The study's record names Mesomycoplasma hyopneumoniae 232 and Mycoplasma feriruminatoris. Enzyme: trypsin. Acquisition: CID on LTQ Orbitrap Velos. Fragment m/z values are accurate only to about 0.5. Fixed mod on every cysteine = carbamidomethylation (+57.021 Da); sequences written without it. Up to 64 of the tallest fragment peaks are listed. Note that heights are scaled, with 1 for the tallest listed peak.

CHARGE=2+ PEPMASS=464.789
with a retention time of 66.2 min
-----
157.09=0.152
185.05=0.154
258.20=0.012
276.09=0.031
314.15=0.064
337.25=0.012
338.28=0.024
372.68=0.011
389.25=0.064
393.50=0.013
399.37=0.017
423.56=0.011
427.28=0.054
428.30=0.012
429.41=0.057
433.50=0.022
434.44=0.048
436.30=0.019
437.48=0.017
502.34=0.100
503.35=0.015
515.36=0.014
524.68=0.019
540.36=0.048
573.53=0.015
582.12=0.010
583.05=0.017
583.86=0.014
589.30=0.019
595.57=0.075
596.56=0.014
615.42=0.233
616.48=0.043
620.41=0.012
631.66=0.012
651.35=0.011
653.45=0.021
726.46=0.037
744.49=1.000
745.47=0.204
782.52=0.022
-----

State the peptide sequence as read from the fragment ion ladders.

Precursor: m/z 464.789; charge: 2+; neutral mass: 927.563 Da.

From the C-terminus, the y series, with water plus one proton (19.018) as its origin:
y2 276.09: +257.07 = a mass that would fit A + W, or C(+57.02) + P, or E + K/Q, or R + T
y3 389.25: +113.16 = L/I
y4 502.34: +113.09 = L/I
y5 615.42: +113.08 = L/I
y6 744.49: +129.07 = E
The last y ion falls 184.08 short of MH+, which corresponds to a mass that would fit A + L/I, or P + S

In the b series, reading runs from the N-terminus and begins at a proton (1.007):
b2 185.05: +184.04 = a mass that would fit A + L/I, or P + S
b3 314.15: +129.10 = E
b4 427.28: +113.13 = L/I
b5 540.36: +113.08 = L/I
b6 653.45: +113.09 = L/I
b7 782.52: +129.07 = E
Interval from the last b ion to the full peptide (MH+ less H2O): 128.04 = K/Q

Putting the steps together: [184.04]ELLLE(K/Q). This is not a full sequence. I and L are not distinguished.

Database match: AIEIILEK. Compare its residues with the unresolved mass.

The gap of 184.04 is AI, calculated 184.121.
The peptide's calculated mass is 927.564 Da.

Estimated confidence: 99%
Fragment annotation:
744.49	y6
615.42	y5
745.47	y6 isotope
185.05	b2
157.09	a2
502.34	y4
389.25	y3
314.15	b3
429.41	y7++
427.28	b4
540.36	b5
616.48	y5 isotope
726.46	y6-H2O
276.09	y2
782.52	b7
653.45	b6
503.35	y4 isotope
428.30	b4 isotope